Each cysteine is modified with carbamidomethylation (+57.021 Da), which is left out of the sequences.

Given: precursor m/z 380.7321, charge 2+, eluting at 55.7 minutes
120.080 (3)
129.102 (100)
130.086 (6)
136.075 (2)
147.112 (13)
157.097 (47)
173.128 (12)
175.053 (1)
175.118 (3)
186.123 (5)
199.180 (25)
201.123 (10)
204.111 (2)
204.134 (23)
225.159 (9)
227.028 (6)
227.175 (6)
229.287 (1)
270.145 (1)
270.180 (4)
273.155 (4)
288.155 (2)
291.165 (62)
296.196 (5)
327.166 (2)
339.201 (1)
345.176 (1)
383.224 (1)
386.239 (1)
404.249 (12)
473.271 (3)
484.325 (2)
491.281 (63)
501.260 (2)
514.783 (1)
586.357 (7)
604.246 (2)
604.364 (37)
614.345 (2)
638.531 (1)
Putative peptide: (+43.01)-LLSISGK [0.90]
Formula: C33H61N9O11; Calculated mass: 759.4491 Da; Mass error: +0.8 ppm; Intensity explained: 85%; Cleavages seen: 6 of 6; Order taken from the database: none
Fragment assignments:
| m/z | ion |
|---|---|
| 129.102 | a1 |
| 491.281 | y5 |
| 291.165 | y3 |
| 157.097 | b1 |
| 604.364 | y6 |
| 204.134 | y2 |
| 147.112 | y1 |
| 404.249 | y4 |
| 173.128 | internal LS-CO |
| 201.123 | internal LS |
| 586.357 | y6-H2O |
| 130.086 | y1-NH3 |
| 186.123 | y2-H2O |
| 273.155 | y3-H2O |
| 270.180 | b2 |
| 473.271 | y5-H2O |
| 288.155 | internal SIS |
| 614.345 | b6 |
| 270.145 | internal SIS-H2O |
| 339.201 | b3-H2O |
| 386.239 | y4-H2O |
| 345.176 | internal SISG |

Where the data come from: Sampled organism(s): Homo sapiens. Digestion protease: trypsin. Peptides were fragmented with HCD and the spectra were recorded on Orbitrap Exploris 480.